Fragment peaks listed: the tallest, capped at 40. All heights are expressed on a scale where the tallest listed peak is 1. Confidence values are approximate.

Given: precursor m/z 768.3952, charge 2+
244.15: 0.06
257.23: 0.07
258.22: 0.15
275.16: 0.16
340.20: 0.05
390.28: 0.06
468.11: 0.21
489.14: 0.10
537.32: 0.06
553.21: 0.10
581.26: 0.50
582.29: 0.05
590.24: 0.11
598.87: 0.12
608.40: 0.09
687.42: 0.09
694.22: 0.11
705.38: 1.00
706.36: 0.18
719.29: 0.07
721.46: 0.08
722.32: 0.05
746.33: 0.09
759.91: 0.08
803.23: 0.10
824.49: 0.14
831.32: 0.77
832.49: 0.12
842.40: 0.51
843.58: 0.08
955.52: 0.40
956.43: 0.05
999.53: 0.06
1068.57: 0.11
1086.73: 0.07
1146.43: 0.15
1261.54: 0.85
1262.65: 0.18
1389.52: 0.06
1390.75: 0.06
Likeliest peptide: [-17.0265]-QLDQILHPAFDQK
Match probability: 99%
Theoretical neutral mass: 1534.7780 Da | Matched intensity: 88% | Protein match: Pyruvate, phosphate dikinase (ppdK, A0A136WJ78) | Position in protein: 372-384 | Protein's organism: Anaerotignum neopropionicum | Neutral mass: 1534.776 Da | Residues the ladder does not order: Q1-D3
Marked peaks: y2-18 = 257.23; y2-17 = 258.22; y2 = 275.16; b3 = 340.20; y3 = 390.28; b4 = 468.11; y4 = 537.32; a5 = 553.21; b5 = 581.26; b5 isotope = 582.29; y10^2+ = 598.87; y5 = 608.40; y6-18 = 687.42; b6 = 694.22; y6 = 705.38; y6 isotope = 706.36; y7-18 = 824.49; b7 = 831.32; b7 isotope = 832.49; y7 = 842.40; y7 isotope = 843.58; y8 = 955.52; y8 isotope = 956.43; b9 = 999.53; y9 = 1068.57; b10 = 1146.43; b11 = 1261.54; b11 isotope = 1262.65; b12 = 1389.52

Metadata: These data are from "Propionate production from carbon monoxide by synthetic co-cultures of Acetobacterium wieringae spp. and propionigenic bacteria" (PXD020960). Organisms in this study: Acetobacterium wieringae and Anaerotignum neopropionicum DSM 3847. The sample: strain: Acetobacterium wieringae strain JM + Anaerotignum neopropionicum DSM 3847; material: cell pellet; treatment: carbon monoxide with 20 mM acetate; medium: basal medium with 1 mM formate, 0.1 g/L yeast extract, 20 mM acetate, CO/N2/CO2 (50:30:20) headspace; time: day 15; extract: SDS lysate, in-gel trypsin digest; fraction: gel slice 1. The sample was digested using trypsin. Instrument: LTQ Orbitrap, CID. Expect fragment mass errors of up to 0.5 m/z.